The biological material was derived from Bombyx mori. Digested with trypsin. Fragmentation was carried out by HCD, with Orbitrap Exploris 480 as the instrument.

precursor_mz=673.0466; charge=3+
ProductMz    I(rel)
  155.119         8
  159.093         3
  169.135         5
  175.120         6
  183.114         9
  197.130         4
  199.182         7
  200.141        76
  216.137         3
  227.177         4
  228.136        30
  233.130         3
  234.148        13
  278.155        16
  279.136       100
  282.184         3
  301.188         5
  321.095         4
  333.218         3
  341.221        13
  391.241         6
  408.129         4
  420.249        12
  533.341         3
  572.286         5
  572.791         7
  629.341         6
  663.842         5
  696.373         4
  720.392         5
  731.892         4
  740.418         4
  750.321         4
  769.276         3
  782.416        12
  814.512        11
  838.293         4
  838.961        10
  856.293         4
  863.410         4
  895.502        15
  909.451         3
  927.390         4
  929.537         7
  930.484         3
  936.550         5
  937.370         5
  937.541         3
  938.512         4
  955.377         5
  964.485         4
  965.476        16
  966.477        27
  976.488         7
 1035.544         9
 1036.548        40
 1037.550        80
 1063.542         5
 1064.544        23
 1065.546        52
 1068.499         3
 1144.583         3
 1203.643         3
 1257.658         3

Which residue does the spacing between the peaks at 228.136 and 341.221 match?
A gap of 113.085 fits leucine or isoleucine (L/I), residue mass 113.084.

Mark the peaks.
y2	234.148
y3	333.218
y4	420.249
y8	814.512
y9	929.537
y13^2	696.373
y14^2	731.892
y15^2	782.416
y16^2	838.961
y17^2	895.502
b2	228.136
b3	341.221
y2-18	216.137
a2	200.141
internal PIA	282.184

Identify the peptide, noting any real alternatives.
{"NILLTASTHHDPIAISVSK": "confident"}

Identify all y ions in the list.
y2, y3, y4, y8, y9, y13, y14, y15, y16 and y17.

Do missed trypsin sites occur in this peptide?
The peptide contains none.

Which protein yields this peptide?
Protein cueball (A0A8R2QZ92), residues 219 to 237 (shared; other genes: 1).